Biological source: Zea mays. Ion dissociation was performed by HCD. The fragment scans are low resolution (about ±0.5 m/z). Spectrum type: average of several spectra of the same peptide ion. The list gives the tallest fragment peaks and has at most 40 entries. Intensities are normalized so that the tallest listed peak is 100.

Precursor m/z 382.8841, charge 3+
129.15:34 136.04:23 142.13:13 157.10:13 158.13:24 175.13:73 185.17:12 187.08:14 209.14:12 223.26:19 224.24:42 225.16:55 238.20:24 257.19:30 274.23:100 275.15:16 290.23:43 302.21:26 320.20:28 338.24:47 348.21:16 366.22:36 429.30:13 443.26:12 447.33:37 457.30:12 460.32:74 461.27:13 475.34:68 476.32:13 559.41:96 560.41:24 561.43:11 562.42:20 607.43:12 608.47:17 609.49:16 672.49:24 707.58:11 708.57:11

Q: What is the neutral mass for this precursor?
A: Result 1145.630 Da; calc: (m/z − 1.00728) × 3.

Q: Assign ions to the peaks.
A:
y1	175.13
y2	274.23
y4	460.32
y5	559.41
y6	672.49
b2	225.16
b3	338.24
b4	475.34
b4^2	238.20
y1-17	158.13
y4-17	443.26
b3-18	320.20
b4-18	457.30
y4+i	461.27
b4+i	476.32
y5+i	560.41

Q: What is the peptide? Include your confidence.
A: HSLHIVGEVR
Chance of being right: 99%

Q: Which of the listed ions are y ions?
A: y1, y2, y4, y5 and y6.

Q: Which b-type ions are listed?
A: b2, b3 and b4.

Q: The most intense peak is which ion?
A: m/z 274.23 represents y2, namely the last 2 residues (VR), charge 1+.